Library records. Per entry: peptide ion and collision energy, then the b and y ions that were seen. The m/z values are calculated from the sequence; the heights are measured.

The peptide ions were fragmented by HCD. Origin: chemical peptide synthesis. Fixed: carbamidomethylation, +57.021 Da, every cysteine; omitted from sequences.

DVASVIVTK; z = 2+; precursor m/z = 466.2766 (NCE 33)
717.451 (100) y(7) | 215.103 (56) b(2)
646.413 (36) y(6) | 347.229 (35) y(3)
248.160 (31) y(2) | 460.313 (20) y(4)
147.113 (14) y(1) | 559.381 (11) y(5)
286.140 (6) b(3) | 373.172 (2) b(4)

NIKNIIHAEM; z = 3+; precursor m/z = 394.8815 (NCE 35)
150.058 (100) y(1) | 228.134 (52) b(2)
696.440 (46) b(6) | 583.356 (45) b(5)
470.272 (44) b(4) | 356.229 (33) b(3)
417.253 (30) b(7) 2+ | 487.197 (16) y(4)

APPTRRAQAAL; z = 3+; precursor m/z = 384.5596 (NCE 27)
492.291 (100) y(9) 2+ | 540.817 (29) y(10) 2+
510.789 (25) b(10) 2+ | 475.270 (25) b(9) 2+
132.102 (10) y(1) | 169.097 (6) b(2)
439.751 (4) b(8) 2+ | 443.764 (1) y(8) 2+
203.139 (1) y(2)

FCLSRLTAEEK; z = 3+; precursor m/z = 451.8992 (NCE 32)
603.811 (100) y(10) 2+ | 523.796 (97) y(9) 2+
147.113 (32) y(1) | 276.155 (28) y(2)
467.254 (24) y(8) 2+ | 308.106 (16) b(2)
933.500 (10) y(8) | 476.235 (8) y(4)
1078.535 (7) b(9) | 577.283 (6) y(5)
405.198 (2) y(3)

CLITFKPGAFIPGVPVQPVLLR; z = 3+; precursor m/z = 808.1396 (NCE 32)
921.588 (100) y(8) | 1174.731 (49) y(11)
597.408 (25) y(5) | 274.122 (24) b(2)
461.298 (22) y(8) 2+ | 725.467 (14) y(6)
387.206 (11) b(3) | 1135.597 (11) b(10)
1248.681 (11) b(11) | 587.869 (9) y(11) 2+
1077.678 (7) y(10) | 824.535 (6) y(7)
175.119 (5) y(1) | 488.254 (4) b(4)
568.302 (4) b(10) 2+ | 635.322 (4) b(5)
988.528 (3) b(9) | 763.417 (3) b(6)
1501.824 (3) b(14) | 288.203 (3) y(2)
510.832 (2) y(9) 2+ | 1020.656 (2) y(9)
494.768 (1) b(9) 2+ | 1402.755 (1) b(13)
401.287 (1) y(3) | 917.491 (1) b(8)
673.370 (1) b(12) 2+ | 644.411 (1) y(12) 2+
299.208 (1) y(5) 2+

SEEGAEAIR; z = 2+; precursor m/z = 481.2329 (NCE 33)
745.384 (100) y(7) | 616.341 (76) y(6)
217.082 (62) b(2) | 359.240 (23) y(3)
488.283 (22) y(4) | 175.119 (15) y(1)
559.320 (13) y(5) | 288.203 (8) y(2)
346.124 (4) b(3) | 874.427 (2) y(8)
280.164 (1) y(5) 2+ | 403.146 (1) b(4)